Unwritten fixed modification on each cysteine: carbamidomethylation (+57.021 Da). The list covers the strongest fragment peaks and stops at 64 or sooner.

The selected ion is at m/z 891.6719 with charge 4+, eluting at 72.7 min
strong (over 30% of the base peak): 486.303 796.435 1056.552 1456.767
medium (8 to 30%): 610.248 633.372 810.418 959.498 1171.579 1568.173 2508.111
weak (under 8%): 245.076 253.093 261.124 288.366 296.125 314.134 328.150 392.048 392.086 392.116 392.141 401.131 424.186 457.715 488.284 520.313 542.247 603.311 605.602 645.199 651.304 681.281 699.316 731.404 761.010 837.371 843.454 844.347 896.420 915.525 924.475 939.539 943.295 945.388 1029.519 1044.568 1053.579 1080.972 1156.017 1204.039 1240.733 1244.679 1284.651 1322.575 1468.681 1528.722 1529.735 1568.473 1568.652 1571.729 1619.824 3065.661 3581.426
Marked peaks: y_4 486.303; y_5 633.372; y_6 796.435; y_7 959.498; y_8 1056.552; y_9 1171.579; y_10 1284.651; y_12 1528.722; b_3 328.150; b_8 2+ 457.715; b_21 2508.111; DE internal 245.076; HD internal 253.093; PY internal 261.124; PES-H2O internal 296.125; PES internal 314.134; PYY internal 424.186; PESDI internal 542.247; y_12 isotope 1529.735
ID: TPESDIDRFPYELTYAHDELDPYYFPTLR
Confidence in the match: 0.90
Close rivals: -
PTMs: none | Formula: C165H231N37O52 | Mass error: +0.5 ppm | Matched intensity: 59% | Bond coverage: 10 of 28 | Source protein: Secreted protein (A0A3Q0KV36) | Organism: Schistosoma mansoni | Measured neutral mass: 3562.658 Da | Specificity: one end was not made by the enzyme

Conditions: The sample originates from Schistosoma mansoni. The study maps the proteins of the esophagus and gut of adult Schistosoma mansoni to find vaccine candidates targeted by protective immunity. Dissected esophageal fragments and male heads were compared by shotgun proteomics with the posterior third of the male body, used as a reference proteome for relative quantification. The sample: material: esophageal fragment; time: adult, 45 days after mouse infection. Digestion of the proteins employed trypsin.